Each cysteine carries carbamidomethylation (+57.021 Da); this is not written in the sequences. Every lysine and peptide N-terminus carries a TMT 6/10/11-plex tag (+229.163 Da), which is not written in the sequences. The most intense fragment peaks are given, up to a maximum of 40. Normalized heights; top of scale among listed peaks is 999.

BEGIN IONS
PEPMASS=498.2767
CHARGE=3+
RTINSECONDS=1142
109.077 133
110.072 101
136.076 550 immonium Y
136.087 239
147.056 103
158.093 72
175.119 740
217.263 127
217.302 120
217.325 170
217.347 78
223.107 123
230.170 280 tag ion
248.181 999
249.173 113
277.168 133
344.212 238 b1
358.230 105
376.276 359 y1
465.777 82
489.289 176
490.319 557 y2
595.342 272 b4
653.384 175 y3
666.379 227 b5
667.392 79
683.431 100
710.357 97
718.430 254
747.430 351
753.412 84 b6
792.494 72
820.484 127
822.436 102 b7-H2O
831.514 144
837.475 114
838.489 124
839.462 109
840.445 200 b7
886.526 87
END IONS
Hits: {"NPPGASSYNK": "firm, 99%"}
Mods: only the fixed ones | Theoretical neutral mass: 1491.8087 Da | Mass error: -0.3 ppm | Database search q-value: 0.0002 | Taxon: Rattus norvegicus | Observed mass: 1491.808 Da | Residues whose order the peaks leave open: P2-G4

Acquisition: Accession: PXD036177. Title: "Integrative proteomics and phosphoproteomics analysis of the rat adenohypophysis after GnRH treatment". Species: Rattus norvegicus. Conditions of this sample: material: adenohypophysis; multiplexed conditions: negative control and GnRH (gonadorelin) treated. Cleavage enzyme: trypsin. The measurements used Q Exactive HF as the mass spectrometer and HCD for fragmentation.